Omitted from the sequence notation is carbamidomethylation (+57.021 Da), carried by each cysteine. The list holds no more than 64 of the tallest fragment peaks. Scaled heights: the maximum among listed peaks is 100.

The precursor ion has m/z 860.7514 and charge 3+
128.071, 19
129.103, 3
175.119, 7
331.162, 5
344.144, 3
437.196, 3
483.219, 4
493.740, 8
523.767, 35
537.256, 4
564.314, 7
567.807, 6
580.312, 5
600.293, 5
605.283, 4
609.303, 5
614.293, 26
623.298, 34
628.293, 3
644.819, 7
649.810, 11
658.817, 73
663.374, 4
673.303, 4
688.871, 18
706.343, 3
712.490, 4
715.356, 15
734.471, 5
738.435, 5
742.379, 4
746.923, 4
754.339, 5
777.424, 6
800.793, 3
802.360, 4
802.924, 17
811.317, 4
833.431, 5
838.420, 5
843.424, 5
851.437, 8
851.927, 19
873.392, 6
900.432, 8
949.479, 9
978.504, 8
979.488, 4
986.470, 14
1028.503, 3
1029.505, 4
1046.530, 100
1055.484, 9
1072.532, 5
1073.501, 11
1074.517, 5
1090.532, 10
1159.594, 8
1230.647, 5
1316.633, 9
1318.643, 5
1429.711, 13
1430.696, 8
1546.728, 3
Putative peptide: unknown

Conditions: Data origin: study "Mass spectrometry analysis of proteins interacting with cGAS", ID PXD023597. organism=Homo sapiens. Conditions of this sample: strain: HEK293A; material: cell lysate immunoprecipitate; extract: S-protein agarose pull-down, SDS-PAGE gel slices, trypsin digest. Peptides were produced with trypsin as the protease. Fragmentation by HCD; spectra measured on LTQ Orbitrap Elite.